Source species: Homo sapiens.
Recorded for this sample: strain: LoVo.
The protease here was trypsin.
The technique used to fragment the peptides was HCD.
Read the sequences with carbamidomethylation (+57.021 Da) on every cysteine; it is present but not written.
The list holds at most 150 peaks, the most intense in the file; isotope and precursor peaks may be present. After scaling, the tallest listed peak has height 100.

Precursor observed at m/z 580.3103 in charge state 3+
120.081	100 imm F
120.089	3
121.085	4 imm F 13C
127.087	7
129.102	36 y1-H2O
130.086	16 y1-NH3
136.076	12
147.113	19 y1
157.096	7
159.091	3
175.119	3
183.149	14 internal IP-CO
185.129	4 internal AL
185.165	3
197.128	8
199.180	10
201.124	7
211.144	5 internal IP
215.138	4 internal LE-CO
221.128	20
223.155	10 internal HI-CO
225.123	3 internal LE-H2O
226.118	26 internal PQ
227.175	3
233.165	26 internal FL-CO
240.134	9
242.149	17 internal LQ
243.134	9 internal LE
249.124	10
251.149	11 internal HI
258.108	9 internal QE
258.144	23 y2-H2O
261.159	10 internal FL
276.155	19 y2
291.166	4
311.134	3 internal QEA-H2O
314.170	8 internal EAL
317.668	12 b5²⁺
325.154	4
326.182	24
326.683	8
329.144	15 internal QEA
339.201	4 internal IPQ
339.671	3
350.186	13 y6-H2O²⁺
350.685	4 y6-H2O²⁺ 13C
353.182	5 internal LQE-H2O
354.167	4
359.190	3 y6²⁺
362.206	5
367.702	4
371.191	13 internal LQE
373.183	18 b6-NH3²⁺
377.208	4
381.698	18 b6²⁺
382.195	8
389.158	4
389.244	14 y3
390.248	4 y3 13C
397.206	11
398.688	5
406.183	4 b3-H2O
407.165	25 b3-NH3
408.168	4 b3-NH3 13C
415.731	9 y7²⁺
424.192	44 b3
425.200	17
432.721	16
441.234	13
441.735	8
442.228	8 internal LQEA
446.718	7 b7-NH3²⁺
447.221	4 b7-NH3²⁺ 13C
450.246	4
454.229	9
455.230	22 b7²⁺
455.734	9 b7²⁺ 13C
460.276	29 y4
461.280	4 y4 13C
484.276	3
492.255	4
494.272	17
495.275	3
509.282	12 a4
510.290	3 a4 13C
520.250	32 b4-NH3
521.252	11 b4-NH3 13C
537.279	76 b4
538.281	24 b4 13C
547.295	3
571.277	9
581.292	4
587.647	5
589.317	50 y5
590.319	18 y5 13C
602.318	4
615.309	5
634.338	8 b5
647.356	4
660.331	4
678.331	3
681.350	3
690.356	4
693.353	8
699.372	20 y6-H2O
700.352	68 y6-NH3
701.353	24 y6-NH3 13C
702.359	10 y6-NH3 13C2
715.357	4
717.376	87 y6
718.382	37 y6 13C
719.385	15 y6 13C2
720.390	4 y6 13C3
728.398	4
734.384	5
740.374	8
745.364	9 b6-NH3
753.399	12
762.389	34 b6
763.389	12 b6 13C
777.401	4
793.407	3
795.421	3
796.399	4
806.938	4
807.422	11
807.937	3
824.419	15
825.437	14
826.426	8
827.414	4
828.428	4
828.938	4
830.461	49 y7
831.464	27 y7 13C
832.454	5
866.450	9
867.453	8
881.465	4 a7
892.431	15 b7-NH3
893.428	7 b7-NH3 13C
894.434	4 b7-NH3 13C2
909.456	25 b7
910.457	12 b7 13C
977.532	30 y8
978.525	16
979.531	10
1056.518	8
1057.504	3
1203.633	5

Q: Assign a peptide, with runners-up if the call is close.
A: [Carbamyl]-DKHIPQFLQEALEK
Posterior probability: 99%

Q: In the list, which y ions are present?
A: y1, y2, y3, y4, y5, y6, y7 and y8.

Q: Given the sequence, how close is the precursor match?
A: Against the calculated m/z of 580.3089, the error is +2.3 ppm.

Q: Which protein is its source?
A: General transcription factor 3C polypeptide 4 (GTF3C4, Q9UKN8), residues 550 to 563.

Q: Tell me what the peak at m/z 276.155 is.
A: m/z 276.155 is assigned as y2, that is, the last 2 residues (EK), charge 1+.